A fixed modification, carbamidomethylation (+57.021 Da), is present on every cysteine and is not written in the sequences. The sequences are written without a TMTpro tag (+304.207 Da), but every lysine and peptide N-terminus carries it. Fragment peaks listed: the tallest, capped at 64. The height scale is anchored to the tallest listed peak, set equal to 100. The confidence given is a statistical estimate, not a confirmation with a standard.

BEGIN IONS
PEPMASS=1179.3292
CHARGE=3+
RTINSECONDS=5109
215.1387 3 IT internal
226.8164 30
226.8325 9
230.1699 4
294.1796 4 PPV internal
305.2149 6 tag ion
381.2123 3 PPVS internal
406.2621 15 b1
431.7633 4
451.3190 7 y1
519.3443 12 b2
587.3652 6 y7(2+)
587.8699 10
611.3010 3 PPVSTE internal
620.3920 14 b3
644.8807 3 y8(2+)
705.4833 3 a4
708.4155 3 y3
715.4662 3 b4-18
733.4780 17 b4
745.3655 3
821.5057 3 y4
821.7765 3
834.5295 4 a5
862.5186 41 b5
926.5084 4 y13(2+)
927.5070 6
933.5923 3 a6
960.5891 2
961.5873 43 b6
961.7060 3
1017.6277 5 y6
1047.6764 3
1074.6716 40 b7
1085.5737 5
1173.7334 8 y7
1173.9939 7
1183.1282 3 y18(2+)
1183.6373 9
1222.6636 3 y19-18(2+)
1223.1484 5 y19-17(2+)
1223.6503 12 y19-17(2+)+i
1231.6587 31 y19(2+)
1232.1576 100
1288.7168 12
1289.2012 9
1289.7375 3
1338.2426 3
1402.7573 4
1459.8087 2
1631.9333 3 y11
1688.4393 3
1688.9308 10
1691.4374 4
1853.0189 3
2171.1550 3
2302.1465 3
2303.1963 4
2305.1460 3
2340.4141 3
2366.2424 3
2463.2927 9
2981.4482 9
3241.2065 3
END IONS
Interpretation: TITLEVLPPVSTEGYTIEDRPVLQEK
ID confidence: very high
Modifications: only the fixed ones
Chemical formula: C147[13C]14H265N33[15N]4O50
Theoretical neutral mass: 3534.9682 Da
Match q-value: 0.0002
Source protein: Putative lysophosphatidic acid acyltransferase (Bd1844, Q6MM04)
Organism: Bdellovibrio bacteriovorus

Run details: Species of origin: Bdellovibrio bacteriovorus HD100. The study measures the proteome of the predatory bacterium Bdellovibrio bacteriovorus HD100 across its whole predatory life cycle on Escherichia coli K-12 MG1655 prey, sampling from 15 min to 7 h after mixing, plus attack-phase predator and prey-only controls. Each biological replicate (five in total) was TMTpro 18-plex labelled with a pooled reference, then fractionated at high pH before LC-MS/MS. Sample details: strain: HD100 and K-12 MG1655; material: cell pellet; genotype: wild type; medium: Ca/HEPES buffer. The proteins had been digested by trypsin. The peptides were measured on Orbitrap Fusion Lumos.